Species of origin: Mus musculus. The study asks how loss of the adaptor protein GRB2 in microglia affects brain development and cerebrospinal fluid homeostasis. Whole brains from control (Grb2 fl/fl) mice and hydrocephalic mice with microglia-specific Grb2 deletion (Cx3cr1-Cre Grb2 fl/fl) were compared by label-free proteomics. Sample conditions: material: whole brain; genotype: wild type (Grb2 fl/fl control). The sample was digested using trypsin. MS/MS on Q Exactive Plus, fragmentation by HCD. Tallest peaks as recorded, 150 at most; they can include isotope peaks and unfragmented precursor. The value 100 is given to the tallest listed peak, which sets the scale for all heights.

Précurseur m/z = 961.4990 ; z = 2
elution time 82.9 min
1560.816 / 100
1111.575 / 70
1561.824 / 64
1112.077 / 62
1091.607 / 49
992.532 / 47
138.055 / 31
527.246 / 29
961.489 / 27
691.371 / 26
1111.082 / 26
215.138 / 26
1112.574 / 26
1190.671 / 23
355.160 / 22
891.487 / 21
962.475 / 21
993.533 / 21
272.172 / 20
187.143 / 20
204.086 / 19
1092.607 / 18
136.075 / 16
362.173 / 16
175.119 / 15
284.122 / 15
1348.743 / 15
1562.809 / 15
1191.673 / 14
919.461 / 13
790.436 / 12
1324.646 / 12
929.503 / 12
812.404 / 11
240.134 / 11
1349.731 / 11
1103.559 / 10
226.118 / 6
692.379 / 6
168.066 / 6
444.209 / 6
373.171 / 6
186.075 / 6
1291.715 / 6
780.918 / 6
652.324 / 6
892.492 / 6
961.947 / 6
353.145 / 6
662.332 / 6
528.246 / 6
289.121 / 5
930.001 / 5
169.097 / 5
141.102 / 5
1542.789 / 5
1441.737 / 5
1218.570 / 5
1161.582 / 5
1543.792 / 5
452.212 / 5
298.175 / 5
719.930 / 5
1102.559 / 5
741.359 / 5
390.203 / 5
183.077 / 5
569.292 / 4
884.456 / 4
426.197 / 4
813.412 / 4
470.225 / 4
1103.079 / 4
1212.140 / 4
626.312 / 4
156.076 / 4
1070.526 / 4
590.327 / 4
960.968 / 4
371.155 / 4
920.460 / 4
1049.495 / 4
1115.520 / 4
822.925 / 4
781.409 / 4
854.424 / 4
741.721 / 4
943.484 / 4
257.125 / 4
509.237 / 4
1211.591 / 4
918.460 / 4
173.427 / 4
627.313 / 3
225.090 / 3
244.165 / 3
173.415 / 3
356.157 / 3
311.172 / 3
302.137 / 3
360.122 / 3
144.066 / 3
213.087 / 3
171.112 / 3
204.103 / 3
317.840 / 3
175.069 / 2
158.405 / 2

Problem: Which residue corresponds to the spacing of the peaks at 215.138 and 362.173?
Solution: Peak-to-peak difference 147.035; matches methionine (M) with oxidation, residue mass 147.035.

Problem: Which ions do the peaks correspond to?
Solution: 175.119: y1 | 390.203: y3 | 590.327: y5 | 691.371: y6 | 790.436: y7 | 891.487: y8 | 992.532: y9 | 1091.607: y10 | 1190.671: y11 | 1291.715: y12 | 1348.743: y13 | 1560.816: y15 | 780.918: y15^2+ | 854.424: y16^2+ | 215.138: b2 | 362.173: b3 | 1542.789: y15-H2O | 298.175: b3-CH4SO | 187.143: a2 | 929.503: prec-CH4SO^2+ | 961.489: prec^2+ | 213.087: PD internal | 360.122: M(+15.99)PD internal | 371.155: PDGT internal | 373.171: DGTV internal | 470.225: PDGTV internal | 569.292: PDGTVV internal | 692.379: y6 iso1 | 892.492: y8 iso1 | 930.001: prec-CH4SO^2+ iso1 | 993.533: y9 iso1 | 1092.607: y10 iso1 | 1191.673: y11 iso1 | 1543.792: y15-H2O iso1 | 1561.824: y15 iso1

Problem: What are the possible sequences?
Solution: TIM(+15.99)PDGTVVTTVTTVQSR (prob. 0.99)

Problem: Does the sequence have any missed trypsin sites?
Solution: There are none.

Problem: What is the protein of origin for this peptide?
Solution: Phospholipid transfer protein C2CD2L (C2cd2l, Q80X80), residues 438 to 455 (other genes whose proteins hold it: 1).